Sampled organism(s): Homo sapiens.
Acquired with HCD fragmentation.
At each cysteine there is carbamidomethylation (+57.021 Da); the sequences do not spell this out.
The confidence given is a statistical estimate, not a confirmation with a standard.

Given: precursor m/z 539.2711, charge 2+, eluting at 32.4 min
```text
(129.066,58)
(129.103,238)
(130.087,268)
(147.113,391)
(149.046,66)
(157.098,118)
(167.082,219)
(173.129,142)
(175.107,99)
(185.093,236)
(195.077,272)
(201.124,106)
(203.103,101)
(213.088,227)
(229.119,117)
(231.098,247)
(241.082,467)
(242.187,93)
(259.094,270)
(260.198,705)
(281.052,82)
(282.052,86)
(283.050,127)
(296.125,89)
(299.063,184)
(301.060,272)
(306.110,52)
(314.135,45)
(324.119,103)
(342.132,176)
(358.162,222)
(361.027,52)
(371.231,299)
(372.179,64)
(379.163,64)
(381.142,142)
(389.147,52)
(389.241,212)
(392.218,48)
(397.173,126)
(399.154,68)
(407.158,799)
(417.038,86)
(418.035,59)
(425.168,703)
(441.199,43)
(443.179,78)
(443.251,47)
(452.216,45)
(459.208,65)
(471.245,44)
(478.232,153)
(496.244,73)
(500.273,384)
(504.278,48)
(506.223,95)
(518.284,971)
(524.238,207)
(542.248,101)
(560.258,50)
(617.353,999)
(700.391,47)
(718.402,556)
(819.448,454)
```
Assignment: EETTVEEIK
Conf.: very strong, 99%
Modifications: none
Molecular formula: C45H76N10O20
Backbone bonds with an ion: 7 of 8
Precursor neutral mass: 1076.528 Da
Assignments: {"147.113": "y1", "260.198": "y2", "389.241": "y3", "518.284": "y4", "617.353": "y5", "718.402": "y6", "819.448": "y7", "259.094": "b2", "560.258": "b5", "129.103": "y1-H2O", "130.087": "y1-NH3", "242.187": "y2-H2O", "371.231": "y3-H2O", "500.273": "y4-H2O", "700.391": "y6-H2O", "241.082": "b2-H2O", "342.132": "b3-H2O", "443.179": "b4-H2O", "542.248": "b5-H2O", "231.098": "a2", "173.129": "internal TV-CO", "175.107": "internal TT-CO", "185.093": "internal TT-H2O", "201.124": "internal TV", "203.103": "internal TT", "229.119": "internal VE", "358.162": "internal VEE", "372.179": "internal EEI", "459.208": "internal TVEE", "471.245": "internal VEEI"}